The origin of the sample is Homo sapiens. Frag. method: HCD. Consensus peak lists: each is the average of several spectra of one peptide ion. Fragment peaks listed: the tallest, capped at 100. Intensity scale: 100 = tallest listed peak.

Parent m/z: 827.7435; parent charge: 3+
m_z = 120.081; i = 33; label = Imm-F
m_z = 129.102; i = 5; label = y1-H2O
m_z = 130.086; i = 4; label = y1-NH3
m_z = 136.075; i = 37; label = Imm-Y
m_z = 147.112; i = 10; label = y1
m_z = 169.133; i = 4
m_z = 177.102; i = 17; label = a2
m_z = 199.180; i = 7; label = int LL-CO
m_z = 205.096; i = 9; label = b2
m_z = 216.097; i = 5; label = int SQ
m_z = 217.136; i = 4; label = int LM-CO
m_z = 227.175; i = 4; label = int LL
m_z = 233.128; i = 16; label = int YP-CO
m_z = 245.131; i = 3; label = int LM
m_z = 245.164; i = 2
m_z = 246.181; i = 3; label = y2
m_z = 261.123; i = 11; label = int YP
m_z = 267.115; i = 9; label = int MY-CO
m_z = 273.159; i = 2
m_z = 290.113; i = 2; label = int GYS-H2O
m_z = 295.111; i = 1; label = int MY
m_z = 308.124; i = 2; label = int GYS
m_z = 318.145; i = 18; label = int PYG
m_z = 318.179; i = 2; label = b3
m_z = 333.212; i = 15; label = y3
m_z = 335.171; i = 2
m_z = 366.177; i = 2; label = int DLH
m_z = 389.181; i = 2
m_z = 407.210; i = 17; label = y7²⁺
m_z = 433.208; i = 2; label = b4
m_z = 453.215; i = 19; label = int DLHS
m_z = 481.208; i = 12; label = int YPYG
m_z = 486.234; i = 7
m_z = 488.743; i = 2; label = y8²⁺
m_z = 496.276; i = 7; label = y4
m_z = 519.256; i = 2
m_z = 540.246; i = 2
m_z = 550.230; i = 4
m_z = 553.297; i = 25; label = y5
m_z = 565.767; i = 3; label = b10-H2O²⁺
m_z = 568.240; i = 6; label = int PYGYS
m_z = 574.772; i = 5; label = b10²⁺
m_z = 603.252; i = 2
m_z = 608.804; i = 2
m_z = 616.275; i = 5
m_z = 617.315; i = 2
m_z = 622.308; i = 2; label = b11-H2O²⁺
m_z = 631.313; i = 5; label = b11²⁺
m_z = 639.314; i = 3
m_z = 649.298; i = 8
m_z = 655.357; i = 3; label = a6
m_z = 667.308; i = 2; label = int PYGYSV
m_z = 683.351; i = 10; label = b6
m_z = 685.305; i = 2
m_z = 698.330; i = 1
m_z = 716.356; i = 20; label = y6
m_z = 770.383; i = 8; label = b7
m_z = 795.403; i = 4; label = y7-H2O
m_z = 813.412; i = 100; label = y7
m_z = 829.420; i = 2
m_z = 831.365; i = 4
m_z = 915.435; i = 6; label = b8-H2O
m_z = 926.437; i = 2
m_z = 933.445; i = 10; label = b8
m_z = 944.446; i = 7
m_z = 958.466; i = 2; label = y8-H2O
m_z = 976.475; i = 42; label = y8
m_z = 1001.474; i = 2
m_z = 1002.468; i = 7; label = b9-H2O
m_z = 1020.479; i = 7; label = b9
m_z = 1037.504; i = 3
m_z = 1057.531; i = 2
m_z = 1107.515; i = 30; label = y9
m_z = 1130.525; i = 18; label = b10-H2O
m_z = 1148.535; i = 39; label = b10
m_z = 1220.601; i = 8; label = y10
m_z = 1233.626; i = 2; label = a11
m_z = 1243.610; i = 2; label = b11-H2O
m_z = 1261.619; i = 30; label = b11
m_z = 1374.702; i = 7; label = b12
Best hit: GFIDLHSYSQLLMYPYGYSVK, probability 99%
Molecular formula: C118H169N25O32S
Intensity explained: 90%
Source protein: Carboxypeptidase A4 (CPA4, Q9UI42)
Location: 303-323